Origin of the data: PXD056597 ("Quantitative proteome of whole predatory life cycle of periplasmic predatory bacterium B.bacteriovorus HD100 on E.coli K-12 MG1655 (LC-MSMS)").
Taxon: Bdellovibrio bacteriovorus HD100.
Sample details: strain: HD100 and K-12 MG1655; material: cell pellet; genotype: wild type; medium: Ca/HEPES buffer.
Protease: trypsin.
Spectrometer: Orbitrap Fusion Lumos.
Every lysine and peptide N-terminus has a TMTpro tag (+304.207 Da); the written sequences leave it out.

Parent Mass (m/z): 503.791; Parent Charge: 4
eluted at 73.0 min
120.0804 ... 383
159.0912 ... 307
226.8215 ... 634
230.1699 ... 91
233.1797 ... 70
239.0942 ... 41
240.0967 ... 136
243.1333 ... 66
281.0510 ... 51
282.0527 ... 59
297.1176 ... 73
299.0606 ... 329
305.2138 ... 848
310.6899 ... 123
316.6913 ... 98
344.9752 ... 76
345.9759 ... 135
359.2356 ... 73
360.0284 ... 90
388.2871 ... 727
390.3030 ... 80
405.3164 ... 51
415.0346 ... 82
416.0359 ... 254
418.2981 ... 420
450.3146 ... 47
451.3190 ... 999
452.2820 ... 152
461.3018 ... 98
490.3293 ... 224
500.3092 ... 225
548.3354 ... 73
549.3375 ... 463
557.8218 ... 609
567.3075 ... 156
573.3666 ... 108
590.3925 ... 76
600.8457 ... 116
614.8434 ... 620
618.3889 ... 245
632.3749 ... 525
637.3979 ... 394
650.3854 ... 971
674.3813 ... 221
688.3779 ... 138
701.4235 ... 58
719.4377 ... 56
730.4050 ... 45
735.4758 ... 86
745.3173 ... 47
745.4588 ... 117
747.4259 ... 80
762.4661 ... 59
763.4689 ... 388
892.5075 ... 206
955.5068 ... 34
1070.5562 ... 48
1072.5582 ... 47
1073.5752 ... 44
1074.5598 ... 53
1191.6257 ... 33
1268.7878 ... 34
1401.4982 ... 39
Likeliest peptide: FDKDNFWK, probability 99%
Theoretical neutral mass: 2011.1349 Da
Explained intensity: 37%
Bonds covered: 7 of 7
Species: Bdellovibrio bacteriovorus
Order not fixed by the main ion series: none
Fragment ions:
  120.0804 imm. F
  159.0912 imm. W
  305.2138 intact tag
  310.6899 y2-NH3++
  451.3190 y1+
  452.2820 b1+
  500.3092 b3++
  557.8218 b4++
  567.3075 b2+
  614.8434 b5++
  637.3979 y2+
  688.3779 b6++